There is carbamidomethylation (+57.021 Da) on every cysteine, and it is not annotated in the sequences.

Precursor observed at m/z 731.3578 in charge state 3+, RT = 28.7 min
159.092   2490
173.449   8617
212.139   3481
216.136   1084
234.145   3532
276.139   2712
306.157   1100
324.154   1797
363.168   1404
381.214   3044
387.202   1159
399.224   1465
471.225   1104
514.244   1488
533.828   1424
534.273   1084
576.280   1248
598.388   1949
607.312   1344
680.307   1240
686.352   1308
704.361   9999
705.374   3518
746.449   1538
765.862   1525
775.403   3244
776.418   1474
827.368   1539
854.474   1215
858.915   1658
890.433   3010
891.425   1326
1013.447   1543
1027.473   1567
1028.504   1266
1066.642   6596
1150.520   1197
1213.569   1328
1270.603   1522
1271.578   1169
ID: M[Oxidation]KSIWFINEHDAPPEFSK
Conf.: 99%
Competing matches: -
Modified residues: oxidation on M1; Calculated monoisotopic mass: 2191.0408 Da; Share of listed intensity explained: 53%; Bonds covered: 11 of 17; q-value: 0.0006; Protein match: Glycosyltransferase, group 1 family protein (HMPREF0397_1952, D5RFG7); Residues: 1-18; Species: Fusobacterium nucleatum
Matched peaks:
159.09 imm(W)
212.14 b2-CH4SO
216.14 y2-H2O
234.15 y2
276.14 b2
324.15 internal-PPE
363.17 b3
381.21 y3
387.20 internal-SIW
471.23 internal-PPEF
514.24 y9^2+
534.27 internal-SIWF
607.31 y5
686.35 y6-H2O
704.36 y6
765.86 y13^2+
775.40 y7
858.92 y14^2+
890.43 y8
1027.47 y9

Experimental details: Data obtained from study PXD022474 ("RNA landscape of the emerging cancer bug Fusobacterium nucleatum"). Species: Fusobacterium nucleatum subsp. nucleatum ATCC 23726. Sample details: strain: ATCC 23726. The protease used was trypsin. Precursors were fragmented using HCD; instrument: Orbitrap Fusion.